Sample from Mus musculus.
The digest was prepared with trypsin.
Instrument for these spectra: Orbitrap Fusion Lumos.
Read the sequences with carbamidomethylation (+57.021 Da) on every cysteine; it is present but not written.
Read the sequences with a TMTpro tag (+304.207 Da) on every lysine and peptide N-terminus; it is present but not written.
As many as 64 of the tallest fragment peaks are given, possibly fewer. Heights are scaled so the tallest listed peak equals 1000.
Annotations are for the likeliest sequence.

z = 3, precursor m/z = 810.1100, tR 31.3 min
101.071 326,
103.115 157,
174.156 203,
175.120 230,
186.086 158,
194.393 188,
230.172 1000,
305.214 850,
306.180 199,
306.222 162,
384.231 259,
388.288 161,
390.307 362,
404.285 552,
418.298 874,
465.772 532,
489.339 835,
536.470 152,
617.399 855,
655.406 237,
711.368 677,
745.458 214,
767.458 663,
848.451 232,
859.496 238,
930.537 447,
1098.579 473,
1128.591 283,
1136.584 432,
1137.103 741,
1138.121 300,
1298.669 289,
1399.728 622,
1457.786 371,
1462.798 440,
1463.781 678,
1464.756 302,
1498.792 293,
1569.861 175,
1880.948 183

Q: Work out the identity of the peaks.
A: 101.071 = Imm-Q, 175.120 = y(1)+, 305.214 = cleaved tag, 384.231 = y(3)++, 390.307 = a(1)+, 418.298 = b(1)+, 489.339 = b(2)+, 617.399 = b(3)+, 745.458 = b(4)+, 767.458 = y(3)+, 859.496 = b(5)+, 930.537 = b(6)+, 1298.669 = y(8)+, 1399.728 = y(9)+, 1498.792 = y(10)+

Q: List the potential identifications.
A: LAQQNAVTSLSEDCKR - 99%

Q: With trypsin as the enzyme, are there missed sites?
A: 1 altogether: after K15.